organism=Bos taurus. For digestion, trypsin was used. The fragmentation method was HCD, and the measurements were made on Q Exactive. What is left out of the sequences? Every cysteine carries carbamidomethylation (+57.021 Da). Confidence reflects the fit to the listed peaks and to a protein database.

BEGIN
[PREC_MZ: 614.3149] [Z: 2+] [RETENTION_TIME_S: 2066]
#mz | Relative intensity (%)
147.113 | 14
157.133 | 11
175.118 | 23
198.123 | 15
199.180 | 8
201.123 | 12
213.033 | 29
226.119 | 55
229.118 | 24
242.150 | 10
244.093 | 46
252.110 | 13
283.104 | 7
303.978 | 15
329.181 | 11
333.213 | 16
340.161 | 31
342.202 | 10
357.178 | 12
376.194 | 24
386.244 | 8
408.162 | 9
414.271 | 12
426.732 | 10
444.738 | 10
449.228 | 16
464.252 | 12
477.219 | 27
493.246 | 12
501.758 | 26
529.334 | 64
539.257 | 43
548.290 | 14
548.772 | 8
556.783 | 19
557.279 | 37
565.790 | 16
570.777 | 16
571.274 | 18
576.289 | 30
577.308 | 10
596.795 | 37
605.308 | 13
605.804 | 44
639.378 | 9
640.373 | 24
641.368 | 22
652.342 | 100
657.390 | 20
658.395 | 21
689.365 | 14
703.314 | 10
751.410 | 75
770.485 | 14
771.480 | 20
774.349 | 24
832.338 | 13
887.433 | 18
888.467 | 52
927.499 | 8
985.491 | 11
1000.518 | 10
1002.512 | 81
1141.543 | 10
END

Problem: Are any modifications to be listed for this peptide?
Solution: No.

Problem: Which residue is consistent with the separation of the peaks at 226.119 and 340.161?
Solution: A difference of 114.042 is observed; it matches asparagine (N), residue mass 114.043.

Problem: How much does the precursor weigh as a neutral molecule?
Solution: 1226.615 Da; that is (m/z − 1.00728) times 2.

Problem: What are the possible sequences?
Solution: PQNHVLYSNR
Conf.: 0.99

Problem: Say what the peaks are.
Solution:
  175.118 y1
  376.194 y3
  539.257 y4
  652.342 y5
  751.410 y6
  888.467 y7
  444.738 y7 2+
  1002.512 y8
  501.758 y8 2+
  565.790 y9 2+
  226.119 b2
  340.161 b3
  477.219 b4
  576.289 b5
  985.491 y8-NH3
  493.246 y8-NH3 2+
  556.783 y9-H2O 2+
  557.279 y9-NH3 2+
  198.123 a2
  449.228 a4
  548.290 a5
  605.308 parent-H2O 2+
  605.804 parent-NH3 2+
  252.110 int(NH)